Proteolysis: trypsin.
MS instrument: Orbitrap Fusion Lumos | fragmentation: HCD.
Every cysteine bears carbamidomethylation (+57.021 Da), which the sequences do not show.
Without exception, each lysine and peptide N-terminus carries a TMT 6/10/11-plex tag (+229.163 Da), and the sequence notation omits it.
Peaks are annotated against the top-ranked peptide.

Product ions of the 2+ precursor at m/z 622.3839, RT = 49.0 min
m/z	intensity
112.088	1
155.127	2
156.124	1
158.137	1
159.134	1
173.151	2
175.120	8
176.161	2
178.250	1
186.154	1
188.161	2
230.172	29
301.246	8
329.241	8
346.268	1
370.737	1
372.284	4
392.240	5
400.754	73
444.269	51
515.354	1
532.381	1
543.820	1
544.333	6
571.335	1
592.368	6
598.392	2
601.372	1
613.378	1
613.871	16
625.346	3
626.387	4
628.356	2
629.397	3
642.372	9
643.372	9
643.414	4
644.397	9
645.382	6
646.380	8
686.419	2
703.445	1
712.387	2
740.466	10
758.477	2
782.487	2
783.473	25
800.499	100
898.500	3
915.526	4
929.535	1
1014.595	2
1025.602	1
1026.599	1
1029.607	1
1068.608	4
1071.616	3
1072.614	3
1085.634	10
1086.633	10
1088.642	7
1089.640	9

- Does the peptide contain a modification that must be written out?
  No, none.

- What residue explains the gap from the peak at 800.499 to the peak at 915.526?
  A residue mass of 115.027, that of aspartate (D), matches the observed gap of 115.027.

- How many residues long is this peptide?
  Its length is 7 residues.

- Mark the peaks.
  y5	800.499
y5(2+)	400.754
b2	444.269
cleaved tag	230.172
y5-NH3	783.473
p-NH3(2+)	613.871
y1	175.120
a1	301.246
b1	329.241
y5-NH3(2+)	392.240
internal PGNK	626.387
y6	915.526
y6-NH3	898.500
y3-NH3	629.397
y4-NH3	686.419
b5	712.387
y2-NH3	515.354
y2	532.381
y4	703.445
p-H2O(2+)	613.378
imm R-NH3	112.088

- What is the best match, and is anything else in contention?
  VDPGNKR
Reliability: 0.99

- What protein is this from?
  Nucleotide sugar dehydrogenase (Dhaf_4504, B8FWK7), residues 179 to 185.

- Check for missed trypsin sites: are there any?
  1: after K6.